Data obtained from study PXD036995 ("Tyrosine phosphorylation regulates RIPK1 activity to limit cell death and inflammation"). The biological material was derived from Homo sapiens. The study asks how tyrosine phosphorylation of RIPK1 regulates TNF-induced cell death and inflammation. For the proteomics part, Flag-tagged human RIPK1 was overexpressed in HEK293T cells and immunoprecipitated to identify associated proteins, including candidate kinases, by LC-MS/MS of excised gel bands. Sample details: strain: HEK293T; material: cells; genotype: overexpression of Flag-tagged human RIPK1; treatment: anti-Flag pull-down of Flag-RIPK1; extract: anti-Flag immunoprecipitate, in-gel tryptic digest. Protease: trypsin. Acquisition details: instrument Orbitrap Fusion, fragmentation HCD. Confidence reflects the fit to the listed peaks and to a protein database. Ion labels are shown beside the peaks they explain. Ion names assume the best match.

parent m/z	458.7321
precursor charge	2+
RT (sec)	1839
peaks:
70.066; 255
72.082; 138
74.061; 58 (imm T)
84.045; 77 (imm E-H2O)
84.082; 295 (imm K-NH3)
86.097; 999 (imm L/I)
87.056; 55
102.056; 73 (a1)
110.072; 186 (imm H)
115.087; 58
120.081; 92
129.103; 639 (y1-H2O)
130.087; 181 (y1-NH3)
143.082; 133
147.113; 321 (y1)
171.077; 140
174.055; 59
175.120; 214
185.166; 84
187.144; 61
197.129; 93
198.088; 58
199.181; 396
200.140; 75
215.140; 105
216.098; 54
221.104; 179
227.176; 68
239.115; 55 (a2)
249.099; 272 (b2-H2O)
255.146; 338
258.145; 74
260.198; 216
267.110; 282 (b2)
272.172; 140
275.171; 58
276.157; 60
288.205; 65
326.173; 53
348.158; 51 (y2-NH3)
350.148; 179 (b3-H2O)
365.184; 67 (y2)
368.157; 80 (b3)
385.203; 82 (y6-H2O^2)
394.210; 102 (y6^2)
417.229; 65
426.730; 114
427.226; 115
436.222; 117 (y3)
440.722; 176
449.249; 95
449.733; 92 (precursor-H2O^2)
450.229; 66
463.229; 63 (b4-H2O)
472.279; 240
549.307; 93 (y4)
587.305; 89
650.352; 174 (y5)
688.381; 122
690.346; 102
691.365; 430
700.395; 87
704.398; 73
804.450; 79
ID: EHTLAW[Dioxidation]K - 90%
Theoretical neutral mass: 915.4450 Da
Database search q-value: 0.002
From protein: Trifunctional purine biosynthetic protein adenosine-3 (GART, P22102)
Stretches of unproven order: none